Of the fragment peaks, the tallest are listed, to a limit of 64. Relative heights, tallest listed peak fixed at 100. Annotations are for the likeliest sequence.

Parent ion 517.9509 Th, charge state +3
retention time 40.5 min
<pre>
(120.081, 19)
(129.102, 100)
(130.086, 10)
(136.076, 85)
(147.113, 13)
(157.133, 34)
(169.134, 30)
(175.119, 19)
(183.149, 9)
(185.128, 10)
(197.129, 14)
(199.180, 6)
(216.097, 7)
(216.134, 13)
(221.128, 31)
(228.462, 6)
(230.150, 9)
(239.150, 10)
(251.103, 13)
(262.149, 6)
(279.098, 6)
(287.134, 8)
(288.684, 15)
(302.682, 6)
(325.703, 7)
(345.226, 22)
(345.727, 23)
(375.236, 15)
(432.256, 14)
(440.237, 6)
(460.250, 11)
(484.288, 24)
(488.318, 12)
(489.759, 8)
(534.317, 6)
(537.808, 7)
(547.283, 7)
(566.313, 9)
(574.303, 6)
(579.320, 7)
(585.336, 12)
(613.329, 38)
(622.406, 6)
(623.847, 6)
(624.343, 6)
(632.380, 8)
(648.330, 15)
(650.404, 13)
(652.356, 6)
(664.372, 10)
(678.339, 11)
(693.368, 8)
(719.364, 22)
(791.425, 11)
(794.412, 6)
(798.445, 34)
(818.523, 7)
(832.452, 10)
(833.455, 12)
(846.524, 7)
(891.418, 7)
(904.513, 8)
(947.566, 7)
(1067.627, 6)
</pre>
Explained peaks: 175.119 y1+ +R | 440.237 y3+ +HQ | 678.339 y5+ +TH | 791.425 y6+ +L | 904.513 y7+ +L | 652.356 y11++ | 648.330 b6+ | 221.128 a2+ | 120.081 imm. F
Candidate peptides: {"TFSQALLLTHHQR": "fairly high"}
Mods: none
Elemental formula: C69H110N22O19
Error: -0.6 ppm
Intensity explained: 13%
Backbone bonds with an ion: 6 of 12
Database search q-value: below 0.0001
Source protein: Zinc finger and SCAN domain-containing protein 26 (ZSCAN26, Q16670)
Order taken from the database: T1-F2, S3-L6, T9-H10, H11-Q12
Likely also present: VRIDEYDYSKPIQGQQK/4 at m/z 517.52, with 147.113 y1+ | 460.250 y4+ | 484.288 b4+ | 613.329 b5+ | 798.445 y7+ | 891.418 b7+

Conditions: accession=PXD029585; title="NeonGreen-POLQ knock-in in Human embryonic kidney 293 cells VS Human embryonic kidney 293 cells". The sample under study is from Homo sapiens. Recorded for this sample: strain: HEK-293T; material: nuclear extract; extract: mNeonGreen-Trap immunoprecipitation. Digested with trypsin. The mass spectrometer used was Orbitrap Exploris 480, with HCD as the fragmentation method.